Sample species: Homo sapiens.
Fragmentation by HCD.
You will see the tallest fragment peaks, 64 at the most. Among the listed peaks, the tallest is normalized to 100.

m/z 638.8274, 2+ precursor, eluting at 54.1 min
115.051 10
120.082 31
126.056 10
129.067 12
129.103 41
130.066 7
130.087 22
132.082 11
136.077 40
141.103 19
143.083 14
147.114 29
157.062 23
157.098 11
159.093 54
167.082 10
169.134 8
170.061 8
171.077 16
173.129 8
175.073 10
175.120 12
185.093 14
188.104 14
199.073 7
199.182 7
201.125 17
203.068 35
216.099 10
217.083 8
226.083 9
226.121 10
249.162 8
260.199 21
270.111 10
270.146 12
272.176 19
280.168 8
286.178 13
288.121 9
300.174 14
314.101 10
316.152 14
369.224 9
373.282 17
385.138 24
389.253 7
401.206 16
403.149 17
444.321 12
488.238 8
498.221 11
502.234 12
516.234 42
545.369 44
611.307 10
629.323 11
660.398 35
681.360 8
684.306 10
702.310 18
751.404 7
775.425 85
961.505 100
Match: SDIWDDTALIK
Probability correct: 99%
Theoretical neutral mass: 1275.6347 Da; Mass error: +4.4 ppm; Intensity explained: 55%; Protein: Survival motor neuron protein (SMN1, Q16637); Position in protein: 31-41; Precursor neutral mass: 1275.640 Da
Fragment annotation: y8 961.505, y7 775.425, imm W 159.093, y5 545.369, y1-H2O 129.103, b2 203.068, y6 660.398, y1 147.114, y1-NH3 130.087, y2 260.199, int IW-CO 272.176, int DDTA 403.149, y3 373.282, int DTAL 401.206, b3 316.152, int IW 300.174, int TAL 286.178, y4 444.321, b4 502.234, int DTA-H2O 270.111, a2 175.073, int DTA 288.121, int DT 217.083, int DT-H2O 199.073